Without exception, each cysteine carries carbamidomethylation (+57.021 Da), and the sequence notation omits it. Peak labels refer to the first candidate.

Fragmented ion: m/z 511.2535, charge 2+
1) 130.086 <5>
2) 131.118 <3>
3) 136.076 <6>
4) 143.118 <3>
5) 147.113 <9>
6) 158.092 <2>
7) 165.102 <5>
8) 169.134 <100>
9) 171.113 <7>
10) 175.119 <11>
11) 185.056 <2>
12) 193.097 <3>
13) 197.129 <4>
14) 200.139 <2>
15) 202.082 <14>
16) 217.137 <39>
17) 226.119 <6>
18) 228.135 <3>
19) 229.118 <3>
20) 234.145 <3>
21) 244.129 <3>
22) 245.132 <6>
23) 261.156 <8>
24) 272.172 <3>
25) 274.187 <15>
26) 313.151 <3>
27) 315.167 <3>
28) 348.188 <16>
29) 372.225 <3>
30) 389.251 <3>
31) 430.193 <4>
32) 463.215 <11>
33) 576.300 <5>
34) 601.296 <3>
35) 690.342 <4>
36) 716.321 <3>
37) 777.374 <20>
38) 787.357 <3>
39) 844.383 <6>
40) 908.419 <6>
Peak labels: {"147.113": "y1", "261.156": "y2", "348.188": "y3", "463.215": "y4", "576.300": "y5", "690.342": "y6", "777.374": "y7", "908.419": "y8", "245.132": "b2", "130.086": "y1-NH3", "244.129": "y2-NH3", "217.137": "a2", "315.167": "internal SNL", "430.193": "internal SNLD"}
Top hit: LMSNLDSNK
Reliability: 99%
PTMs: none
Elemental formula: C41H72N12O16S
Calculated mass: 1020.4910 Da
Matched intensity: 39%
Source protein: Protein S100 (S100A4, F6UF75)
Species: Equus caballus
Neutral mass: 1020.492 Da
Residues the ladder does not order: none

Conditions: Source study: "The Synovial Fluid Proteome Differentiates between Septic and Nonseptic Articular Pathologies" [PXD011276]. The sample was sourced from Equus caballus. Sample conditions: material: synovial fluid; health: healthy; collection: post mortem, abattoir; extract: ProteoMiner low-abundance protein enrichment, on-bead tryptic digest. Proteins were cut into peptides with trypsin. The mass spectrometer was Q Exactive.